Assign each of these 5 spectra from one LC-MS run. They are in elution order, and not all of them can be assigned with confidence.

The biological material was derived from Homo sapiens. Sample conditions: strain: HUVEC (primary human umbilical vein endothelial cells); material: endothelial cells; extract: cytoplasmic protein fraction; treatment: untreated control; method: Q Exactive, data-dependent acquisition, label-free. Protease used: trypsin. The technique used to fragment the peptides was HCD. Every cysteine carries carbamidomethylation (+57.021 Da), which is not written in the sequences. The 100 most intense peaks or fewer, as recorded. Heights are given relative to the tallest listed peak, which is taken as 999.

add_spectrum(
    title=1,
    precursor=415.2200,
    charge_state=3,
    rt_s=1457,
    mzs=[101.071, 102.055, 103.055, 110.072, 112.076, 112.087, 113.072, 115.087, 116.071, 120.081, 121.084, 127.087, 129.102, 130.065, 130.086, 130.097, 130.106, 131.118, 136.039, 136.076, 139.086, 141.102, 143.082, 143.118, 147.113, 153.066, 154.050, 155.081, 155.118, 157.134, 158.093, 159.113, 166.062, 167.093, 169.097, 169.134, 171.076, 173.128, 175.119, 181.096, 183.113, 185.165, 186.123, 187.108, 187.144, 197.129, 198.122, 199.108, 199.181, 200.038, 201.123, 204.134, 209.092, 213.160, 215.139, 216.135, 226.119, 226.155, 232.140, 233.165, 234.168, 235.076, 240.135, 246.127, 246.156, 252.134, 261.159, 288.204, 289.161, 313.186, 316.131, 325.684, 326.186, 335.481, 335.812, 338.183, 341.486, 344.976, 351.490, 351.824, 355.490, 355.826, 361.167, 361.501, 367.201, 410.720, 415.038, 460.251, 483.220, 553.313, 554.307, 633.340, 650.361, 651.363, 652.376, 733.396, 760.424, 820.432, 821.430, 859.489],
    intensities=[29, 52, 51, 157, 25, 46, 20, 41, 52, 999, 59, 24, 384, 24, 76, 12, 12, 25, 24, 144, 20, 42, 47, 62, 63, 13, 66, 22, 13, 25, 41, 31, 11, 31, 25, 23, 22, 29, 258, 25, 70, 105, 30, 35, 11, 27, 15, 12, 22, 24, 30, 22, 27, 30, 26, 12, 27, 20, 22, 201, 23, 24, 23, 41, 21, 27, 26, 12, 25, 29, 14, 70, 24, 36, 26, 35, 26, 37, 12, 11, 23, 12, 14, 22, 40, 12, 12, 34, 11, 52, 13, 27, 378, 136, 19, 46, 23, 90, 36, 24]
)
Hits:
1. FLVSM[+15.9949]PSKYR 0.95
Intensity explained: 55%
Bonds covered: 5 of 9
Explained peaks: 175.119 y1, 338.183 y2, 553.313 y4, 650.361 y5, 325.684 y5 2+, 261.159 b2, 158.093 y1-NH3, 633.340 y5-NH3, 733.396 y6-CH4SO, 820.432 y7-CH4SO, 233.165 a2, 159.113 int VS-CO, 169.097 int VS-H2O, 185.165 int LV-CO, 187.108 int VS, 198.122 int SK-H2O, 213.160 int LV, 216.135 int SK, 235.076 int SM[+15.9949], 313.186 int PSK, 112.087 imm R-NH3, 120.081 imm F, 136.076 imm Y, 121.084 imm F isotope, 234.168 a2 isotope, 326.186 y5 2+ isotope, 651.363 y5 isotope, 821.430 y7-CH4SO isotope

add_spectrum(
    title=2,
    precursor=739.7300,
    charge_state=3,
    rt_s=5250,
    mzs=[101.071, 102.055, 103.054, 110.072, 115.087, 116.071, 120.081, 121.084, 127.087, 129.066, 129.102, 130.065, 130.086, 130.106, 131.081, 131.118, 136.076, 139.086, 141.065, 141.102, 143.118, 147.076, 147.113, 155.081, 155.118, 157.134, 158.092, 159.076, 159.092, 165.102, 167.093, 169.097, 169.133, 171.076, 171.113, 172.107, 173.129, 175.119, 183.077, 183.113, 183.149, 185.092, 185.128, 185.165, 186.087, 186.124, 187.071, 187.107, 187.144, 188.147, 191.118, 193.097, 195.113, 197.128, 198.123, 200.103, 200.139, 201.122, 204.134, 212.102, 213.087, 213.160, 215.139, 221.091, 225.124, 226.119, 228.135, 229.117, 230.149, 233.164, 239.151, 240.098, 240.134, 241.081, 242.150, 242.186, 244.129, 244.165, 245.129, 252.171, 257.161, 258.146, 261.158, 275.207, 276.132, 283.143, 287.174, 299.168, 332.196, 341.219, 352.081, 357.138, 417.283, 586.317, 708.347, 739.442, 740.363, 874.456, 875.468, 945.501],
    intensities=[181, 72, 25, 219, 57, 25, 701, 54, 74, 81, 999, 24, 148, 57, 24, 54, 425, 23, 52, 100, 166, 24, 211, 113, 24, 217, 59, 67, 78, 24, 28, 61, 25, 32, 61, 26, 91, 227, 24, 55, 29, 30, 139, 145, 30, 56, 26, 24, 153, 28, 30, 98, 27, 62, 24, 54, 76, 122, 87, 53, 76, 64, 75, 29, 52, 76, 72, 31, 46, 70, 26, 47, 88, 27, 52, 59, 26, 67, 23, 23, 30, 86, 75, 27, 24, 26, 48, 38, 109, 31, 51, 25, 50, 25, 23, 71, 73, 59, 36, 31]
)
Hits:
1. AIFLAAQ[+0.9840]KEADLAAQEEAAKK 0.80
2. AIFLAAQKEADLAAQEEAAKK at M+1 0.10
Explained peaks, taking the likeliest candidate: 147.113 y1, 275.207 y2, 417.283 y4, 874.456 y8, 945.501 y9, 185.128 b2, 332.196 b3, 129.102 y1-H2O, 130.086 y1-NH3, 157.134 a2, 101.071 imm Q, 102.055 imm E, 120.081 imm F, 121.084 imm F isotope, 130.106 y1-H2O isotope

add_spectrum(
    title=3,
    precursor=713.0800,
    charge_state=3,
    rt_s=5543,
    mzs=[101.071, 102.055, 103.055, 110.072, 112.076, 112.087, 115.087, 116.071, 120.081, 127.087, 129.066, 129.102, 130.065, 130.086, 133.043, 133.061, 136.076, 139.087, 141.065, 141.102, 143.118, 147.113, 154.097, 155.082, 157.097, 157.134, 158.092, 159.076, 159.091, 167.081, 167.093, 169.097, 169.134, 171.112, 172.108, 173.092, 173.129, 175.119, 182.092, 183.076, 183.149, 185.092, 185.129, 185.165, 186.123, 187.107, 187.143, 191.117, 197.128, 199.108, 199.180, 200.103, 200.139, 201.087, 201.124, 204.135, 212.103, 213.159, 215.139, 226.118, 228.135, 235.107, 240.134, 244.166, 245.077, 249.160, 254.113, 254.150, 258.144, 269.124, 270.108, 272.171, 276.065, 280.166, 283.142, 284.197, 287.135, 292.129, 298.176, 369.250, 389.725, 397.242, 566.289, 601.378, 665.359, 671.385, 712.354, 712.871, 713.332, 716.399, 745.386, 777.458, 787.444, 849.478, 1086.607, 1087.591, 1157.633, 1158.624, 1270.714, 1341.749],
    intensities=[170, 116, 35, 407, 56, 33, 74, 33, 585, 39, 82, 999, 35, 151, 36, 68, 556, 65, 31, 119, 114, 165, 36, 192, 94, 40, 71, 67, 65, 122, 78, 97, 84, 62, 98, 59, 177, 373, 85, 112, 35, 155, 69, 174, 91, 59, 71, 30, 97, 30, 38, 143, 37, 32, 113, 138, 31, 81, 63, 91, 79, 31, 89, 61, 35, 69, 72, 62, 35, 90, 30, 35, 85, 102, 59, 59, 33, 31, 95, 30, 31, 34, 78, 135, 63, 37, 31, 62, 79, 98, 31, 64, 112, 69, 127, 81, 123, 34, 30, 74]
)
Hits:
1. QASPSIVIALAGNKADLANKR 0.90
Intensity explained: 26%
Bonds covered: 11 of 20
Explained peaks: 175.119 y1, 601.378 y5, 716.399 y6, 787.444 y7, 1086.607 y10, 1157.633 y11, 1270.714 y12, 1341.749 y13, 671.385 y13 2+, 777.458 y15 2+, 200.103 b2, 287.135 b3, 158.092 y1-NH3, 182.092 b2-H2O, 183.076 b2-NH3, 269.124 b3-H2O, 270.108 b3-NH3, 566.289 b6-H2O, 665.359 b7-H2O, 849.478 b9-H2O, 101.071 a1, 172.108 a2, 280.166 int PSI-H2O, 284.197 int VIA, 298.176 int PSI, 369.250 int IALA, 397.242 int PSIV, 112.087 imm R-NH3

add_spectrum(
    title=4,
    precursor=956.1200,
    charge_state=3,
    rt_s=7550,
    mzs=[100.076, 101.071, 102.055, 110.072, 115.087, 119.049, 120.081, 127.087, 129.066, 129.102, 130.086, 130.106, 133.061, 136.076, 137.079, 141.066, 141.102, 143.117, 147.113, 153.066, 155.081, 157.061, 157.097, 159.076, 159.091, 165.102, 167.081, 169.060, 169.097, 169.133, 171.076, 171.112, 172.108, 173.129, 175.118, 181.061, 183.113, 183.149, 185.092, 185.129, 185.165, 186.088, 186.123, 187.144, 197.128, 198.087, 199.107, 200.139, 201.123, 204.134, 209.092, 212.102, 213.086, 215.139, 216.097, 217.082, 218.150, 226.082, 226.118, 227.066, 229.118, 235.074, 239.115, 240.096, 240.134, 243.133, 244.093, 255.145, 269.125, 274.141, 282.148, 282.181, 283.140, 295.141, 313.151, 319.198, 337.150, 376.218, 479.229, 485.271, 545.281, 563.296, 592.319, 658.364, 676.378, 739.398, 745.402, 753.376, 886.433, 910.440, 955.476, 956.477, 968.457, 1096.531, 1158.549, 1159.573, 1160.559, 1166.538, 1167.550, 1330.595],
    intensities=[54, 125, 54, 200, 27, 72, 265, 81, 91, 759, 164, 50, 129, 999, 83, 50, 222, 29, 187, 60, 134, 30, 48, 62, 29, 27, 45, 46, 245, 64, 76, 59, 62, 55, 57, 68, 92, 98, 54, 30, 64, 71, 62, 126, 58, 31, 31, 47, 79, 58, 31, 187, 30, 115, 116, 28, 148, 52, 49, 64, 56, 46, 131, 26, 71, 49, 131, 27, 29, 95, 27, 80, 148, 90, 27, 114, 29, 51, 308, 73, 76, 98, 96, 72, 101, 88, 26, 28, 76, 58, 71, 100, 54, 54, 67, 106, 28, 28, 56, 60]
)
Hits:
1. DQKLSELDDRADALQ[+0.9840]AGASQFETSAAK 0.55
2. DQKLSELDDRADALQAGASQFETSAAK at M+1 0.35
Explained peaks, taking the likeliest candidate: 147.113 y1, 218.150 y2, 376.218 y4, 753.376 y7, 968.457 y9, 1096.531 y11, 1167.550 y12, 244.093 b2, 485.271 b4, 129.102 y1-H2O, 130.086 y1-NH3, 200.139 y2-H2O, 201.123 y2-NH3, 295.141 y6-NH3 2+, 226.082 b2-H2O, 227.066 b2-NH3, 216.097 a2, 101.071 imm Q, 102.055 imm E, 120.081 imm F, 130.106 y1-H2O isotope

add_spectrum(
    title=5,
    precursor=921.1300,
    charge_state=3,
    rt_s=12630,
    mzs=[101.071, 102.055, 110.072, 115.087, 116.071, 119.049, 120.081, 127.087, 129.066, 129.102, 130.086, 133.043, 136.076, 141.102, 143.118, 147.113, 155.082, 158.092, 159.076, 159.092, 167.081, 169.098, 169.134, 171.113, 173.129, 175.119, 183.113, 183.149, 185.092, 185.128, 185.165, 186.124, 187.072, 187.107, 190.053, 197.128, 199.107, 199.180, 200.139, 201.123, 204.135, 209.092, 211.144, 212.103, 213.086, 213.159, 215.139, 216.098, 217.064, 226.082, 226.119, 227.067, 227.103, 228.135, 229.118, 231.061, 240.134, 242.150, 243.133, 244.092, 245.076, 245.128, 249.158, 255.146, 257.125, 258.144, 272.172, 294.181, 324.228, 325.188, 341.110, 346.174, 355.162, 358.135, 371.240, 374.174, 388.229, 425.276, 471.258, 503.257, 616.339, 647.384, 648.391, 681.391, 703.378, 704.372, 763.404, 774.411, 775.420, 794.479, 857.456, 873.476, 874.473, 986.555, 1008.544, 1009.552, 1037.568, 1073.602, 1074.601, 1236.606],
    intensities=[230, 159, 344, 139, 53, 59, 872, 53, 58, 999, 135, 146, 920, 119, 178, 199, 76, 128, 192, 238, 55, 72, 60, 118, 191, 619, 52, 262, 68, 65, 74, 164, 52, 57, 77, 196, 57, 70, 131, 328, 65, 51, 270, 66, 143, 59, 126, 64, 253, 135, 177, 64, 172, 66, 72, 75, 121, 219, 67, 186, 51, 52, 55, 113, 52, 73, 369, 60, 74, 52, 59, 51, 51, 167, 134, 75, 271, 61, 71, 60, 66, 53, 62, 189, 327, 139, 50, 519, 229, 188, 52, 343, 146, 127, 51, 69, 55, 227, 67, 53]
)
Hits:
1. PLLTQQIQDEDDQYSLVASLDNVR at M+1 0.90
Intensity explained: 37%
Bonds covered: 15 of 23
Explained peaks: 175.119 y1, 388.229 y3, 503.257 y4, 616.339 y5, 703.378 y6, 774.411 y7, 873.476 y8, 986.555 y9, 1073.602 y10, 211.144 b2, 324.228 b3, 425.276 b4, 681.391 b6, 794.479 b7, 1037.568 b9, 158.092 y1-NH3, 183.149 a2, 240.134 int VAS-H2O, 258.144 int VAS, 471.258 int LTQQ, 101.071 imm Q, 102.055 imm E, 136.076 imm Y, 775.420 y7 isotope, 874.473 y8 isotope, 1074.601 y10 isotope